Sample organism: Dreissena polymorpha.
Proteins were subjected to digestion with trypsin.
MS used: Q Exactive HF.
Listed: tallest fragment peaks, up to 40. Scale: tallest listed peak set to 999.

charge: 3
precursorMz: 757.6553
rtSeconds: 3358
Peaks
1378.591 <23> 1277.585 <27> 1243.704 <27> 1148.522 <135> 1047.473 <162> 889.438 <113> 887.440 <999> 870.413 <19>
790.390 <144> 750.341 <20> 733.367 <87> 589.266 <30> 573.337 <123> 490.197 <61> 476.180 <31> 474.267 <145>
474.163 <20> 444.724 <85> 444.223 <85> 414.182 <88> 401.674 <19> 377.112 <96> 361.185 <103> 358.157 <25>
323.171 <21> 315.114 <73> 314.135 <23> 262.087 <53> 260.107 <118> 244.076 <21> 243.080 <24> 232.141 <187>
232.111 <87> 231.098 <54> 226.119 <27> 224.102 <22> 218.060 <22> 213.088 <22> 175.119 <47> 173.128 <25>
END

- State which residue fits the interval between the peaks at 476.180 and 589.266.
  For a gap of 113.086, the match is leucine or isoleucine (L/I), with residue mass 113.084.

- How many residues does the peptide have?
  Residues: 20.

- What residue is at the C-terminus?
  R (arginine).

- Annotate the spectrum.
  175.119: y1, 213.088: int(TE-H2O), 218.060: int(GC(cam)), 231.098: int(TE), 232.111: a2, 232.141: y2, 244.076: int(C(cam)T-H2O), 260.107: b2, 262.087: int(C(cam)T), 315.114: int(C(cam)PG), 361.185: y3, 377.112: int(C(cam)TD), 414.182: int(PGC(cam)V), 444.223: y8++, 444.724: y8++ isotope, 474.267: y4, 476.180: b4, 490.197: int(C(cam)TDL), 573.337: y5, 589.266: b5, 733.367: y6, 790.390: y7, 870.413: y8-NH3, 887.440: y8, 1047.473: y9, 1148.522: y10

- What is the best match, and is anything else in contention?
  VC(cam)TDLSGC(cam)TETC(cam)PGC(cam)VIEGR - 99%

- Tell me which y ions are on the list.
  y1, y2, y3, y4, y5, y6, y7, y8, y9 and y10.

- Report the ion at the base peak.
  Peak m/z 887.440 -> y8: the last 8 residues (PGCVIEGR), charge 1+.

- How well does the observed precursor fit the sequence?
  Calculated m/z: 757.6551; error: +0.2 ppm.